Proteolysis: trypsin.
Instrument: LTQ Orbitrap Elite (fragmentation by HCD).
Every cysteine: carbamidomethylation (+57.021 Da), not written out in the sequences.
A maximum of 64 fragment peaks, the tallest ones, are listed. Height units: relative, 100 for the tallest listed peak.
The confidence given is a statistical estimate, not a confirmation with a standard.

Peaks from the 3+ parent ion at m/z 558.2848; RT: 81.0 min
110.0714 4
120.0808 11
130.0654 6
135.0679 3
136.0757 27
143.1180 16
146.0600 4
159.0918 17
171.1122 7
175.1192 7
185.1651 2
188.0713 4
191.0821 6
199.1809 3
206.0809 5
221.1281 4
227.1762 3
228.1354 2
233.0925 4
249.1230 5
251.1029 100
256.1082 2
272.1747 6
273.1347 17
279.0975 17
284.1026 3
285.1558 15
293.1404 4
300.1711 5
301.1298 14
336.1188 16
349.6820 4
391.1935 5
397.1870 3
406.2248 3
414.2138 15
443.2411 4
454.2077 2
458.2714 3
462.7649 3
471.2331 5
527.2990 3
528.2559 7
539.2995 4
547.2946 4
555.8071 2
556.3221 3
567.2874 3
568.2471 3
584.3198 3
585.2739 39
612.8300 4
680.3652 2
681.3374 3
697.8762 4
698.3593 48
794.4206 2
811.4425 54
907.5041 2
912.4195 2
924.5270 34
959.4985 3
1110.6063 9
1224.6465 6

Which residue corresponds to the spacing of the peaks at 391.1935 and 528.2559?
The gap comes to 137.0624. The residue that fits is histidine (H), residue mass 137.0589.

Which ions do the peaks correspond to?
imm. H: 110.0714
imm. Y: 136.0757
int(GI-CO): 143.1180
imm. W: 159.0918
int(GI): 171.1122
y_1: 175.1192
int(LI-CO): 199.1809
int(LI): 227.1762
int(IN): 228.1354
a_2: 251.1029
int(WL-CO): 272.1747
int(NW-CO): 273.1347
b_2: 279.0975
int(GIN): 285.1558
y_5²⁺: 293.1404
int(WL): 300.1711
int(NW): 301.1298
b_3: 336.1188
y_6²⁺: 349.6820
y_3: 391.1935
y_7²⁺: 406.2248
int(INW): 414.2138
y_8²⁺: 462.7649
int(GINW): 471.2331
int(INWL): 527.2990
y_4: 528.2559
y_9-NH3²⁺: 547.2946
y_9²⁺: 555.8071
y_5-NH3: 568.2471
y_5: 585.2739
y_10²⁺: 612.8300
y_6-NH3: 681.3374
y_12²⁺: 697.8762
y_6: 698.3593
y_7-NH3: 794.4206
y_7: 811.4425
y_8-NH3: 907.5041
y_8: 924.5270
y_9: 1110.6063
y_10: 1224.6465

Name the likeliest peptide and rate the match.
  DYGINWLILGHSER - firm, 99%

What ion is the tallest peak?
You are looking at a_2 at m/z 251.1029, which corresponds to the first 2 residues (DY), charge 1+, minus CO.

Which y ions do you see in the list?
y1, y3, y4, y5, y6, y7, y8, y9, y10 and y12.

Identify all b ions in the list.
b2 and b3.

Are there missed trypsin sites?
Missed sites: 0.